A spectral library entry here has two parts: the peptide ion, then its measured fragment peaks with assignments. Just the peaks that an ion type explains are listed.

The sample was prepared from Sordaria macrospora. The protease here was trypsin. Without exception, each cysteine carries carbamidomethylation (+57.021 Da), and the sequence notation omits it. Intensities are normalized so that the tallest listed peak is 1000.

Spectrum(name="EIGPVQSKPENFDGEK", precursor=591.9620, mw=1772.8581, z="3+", peakList=[(935.413, 1000, "y8"), (215.139, 680, "a2"), (1531.737, 461, "y14"), (197.129, 323, "internal PV"), (129.102, 274, "y1-H2O"), (155.082, 244, "internal GP"), (1150.534, 224, "y10"), (631.290, 220, "y11-NH3²⁺"), (1278.600, 208, "y11"), (333.177, 196, "y3"), (630.798, 187, "y11-H2O²⁺"), (226.155, 172, "internal KP"), (169.133, 169, "internal PV-CO"), (689.335, 159, "y12²⁺"), (127.087, 135, "internal GP-CO"), (225.123, 134, "b2-H2O"), (254.150, 113, "internal GPV"), (709.315, 99, "y6"), (1063.506, 92, "y9"), (147.113, 84, "y1"), (382.208, 69, "internal GPVQ"), (468.206, 69, "y8²⁺"), (492.242, 66, "y13³⁺"), (575.779, 61, "y10²⁺"), (737.855, 60, "y13²⁺"), (1513.719, 59, "y14-H2O"), (603.243, 59, "internal PENFD"), (595.272, 57, "y5"), (838.355, 55, "y7"), (243.134, 52, "b2"), (1261.564, 50, "y11-NH3"), (448.204, 46, "y4"), (917.398, 42, "y8-H2O"), (325.187, 37, "internal PVQ"), (478.264, 37, "b5-H2O"), (130.086, 34, "y1-NH3"), (532.258, 34, "y9²⁺"), (1377.655, 32, "y12"), (469.241, 30, "internal KPEN"), (228.135, 26, "internal VQ"), (227.103, 25, "internal PE"), (198.088, 24, "internal QS-H2O"), (379.196, 23, "b4-H2O"), (344.193, 22, "internal QSK"), (216.134, 20, "internal SK"), (199.108, 19, "internal PE-CO"), (216.099, 18, "internal QS"), (1045.487, 17, "y9-H2O")])
Conf.: very high, 99%

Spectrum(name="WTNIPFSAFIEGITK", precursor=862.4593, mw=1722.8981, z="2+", peakList=[(1209.646, 1000, "y11"), (402.177, 469, "b3"), (384.166, 403, "b3-H2O"), (159.091, 375, "immonium W"), (487.265, 208, "a4"), (288.133, 198, "b2"), (200.139, 183, "internal NI-CO"), (547.304, 118, "y5"), (270.123, 102, "b2-H2O"), (515.259, 95, "b4"), (1112.585, 95, "y10"), (216.096, 92, "internal TN"), (418.266, 86, "y4"), (965.523, 83, "y9"), (550.264, 74, "internal PFSAF"), (120.079, 74, "immonium F"), (129.102, 73, "y1-H2O"), (807.460, 46, "y7"), (248.159, 42, "y2"), (1192.619, 41, "y11-NH3"), (878.491, 39, "y8"), (660.392, 39, "y6"), (663.344, 38, "internal PFSAFI"), (332.158, 32, "internal PFS"), (329.180, 27, "internal TNI"), (260.140, 26, "a2"), (217.134, 25, "internal PF-CO"), (147.112, 24, "y1"), (1064.532, 24, "b9"), (228.134, 23, "internal NI"), (245.129, 20, "internal PF")])
Conf.: very high, 99%

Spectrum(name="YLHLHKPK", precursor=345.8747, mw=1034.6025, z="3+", peakList=[(136.076, 1000, "immonium Y"), (251.150, 403, "internal LH"), (110.071, 208, "immonium H"), (129.102, 192, "y1-H2O"), (266.161, 191, "internal HK"), (244.165, 187, "y2"), (249.160, 186, "a2"), (759.461, 168, "y6"), (872.542, 157, "y7"), (622.406, 150, "y5"), (223.155, 148, "internal LH-CO"), (84.081, 143, "immonium K-NH3"), (226.154, 110, "y2-H2O"), (86.097, 108, "immonium L/I"), (509.321, 82, "y4"), (372.261, 70, "y3"), (364.234, 67, "internal LHL"), (379.244, 64, "internal LHK"), (414.213, 46, "b3"), (147.113, 44, "y1"), (388.210, 35, "internal HLH"), (516.304, 30, "internal HLHK"), (130.086, 23, "y1-NH3"), (354.251, 21, "y3-H2O"), (101.107, 10, "immonium K")])
Conf.: very high, 99%

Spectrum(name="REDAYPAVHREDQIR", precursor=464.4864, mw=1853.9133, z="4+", peakList=[(1220.646, 1000, "y10"), (472.215, 589, "b4"), (136.076, 579, "immonium Y"), (401.178, 356, "b3"), (1123.597, 347, "y9"), (635.278, 256, "b5"), (1052.558, 214, "y8"), (607.279, 136, "a5"), (416.262, 104, "y3"), (953.488, 79, "y7"), (175.119, 77, "y1"), (169.098, 45, "internal PA"), (141.102, 39, "internal PA-CO"), (444.219, 25, "a4"), (660.327, 21, "y5"), (803.373, 14, "b7"), (799.405, 13, "y6-NH3"), (403.196, 11, "internal AYPA"), (531.286, 11, "y4")])
Conf.: very high, 99%